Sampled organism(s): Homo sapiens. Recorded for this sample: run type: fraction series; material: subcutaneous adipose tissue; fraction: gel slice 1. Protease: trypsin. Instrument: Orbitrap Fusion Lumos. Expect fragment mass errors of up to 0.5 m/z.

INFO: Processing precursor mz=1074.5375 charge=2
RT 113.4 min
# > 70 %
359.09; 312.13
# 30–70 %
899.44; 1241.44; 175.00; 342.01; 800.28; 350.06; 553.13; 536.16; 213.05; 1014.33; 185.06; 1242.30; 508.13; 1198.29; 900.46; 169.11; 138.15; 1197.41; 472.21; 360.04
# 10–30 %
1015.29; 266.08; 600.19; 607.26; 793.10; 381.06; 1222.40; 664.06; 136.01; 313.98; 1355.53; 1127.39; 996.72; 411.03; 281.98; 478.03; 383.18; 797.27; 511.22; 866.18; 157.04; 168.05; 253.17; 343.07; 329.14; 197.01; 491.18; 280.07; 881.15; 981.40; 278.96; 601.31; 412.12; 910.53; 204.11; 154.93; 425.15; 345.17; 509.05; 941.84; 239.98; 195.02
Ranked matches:
1. DAPDHQELN[+0.9840]LDVSLQLPSR	medium, 80%
2. DAPDHQELNLDVSLQLPSR via the M+1 peak	very low, 15%
Either deamidation, or the instrument picked a heavier isotope.
From protein: Complement C3 (C3, P01024); Precursor neutral mass: 2147.060 Da
Identified fragments, assuming the first:
359.09 y3+
899.44 y8+
175.00 y1+
800.28 y7+
536.16 b5+
1014.33 y9+
508.13 y9++ or a5+
900.46 y8+ isotope
472.21 y4+
360.04 y3+ isotope
1015.29 y9+ isotope
266.08 b3-H2O+
600.19 y5+
793.10 b7+
381.06 b4-H2O+
664.06 b6+
1355.53 y12+
1127.39 y10+
511.22 b9++
157.04 y1-H2O+
981.40 y17++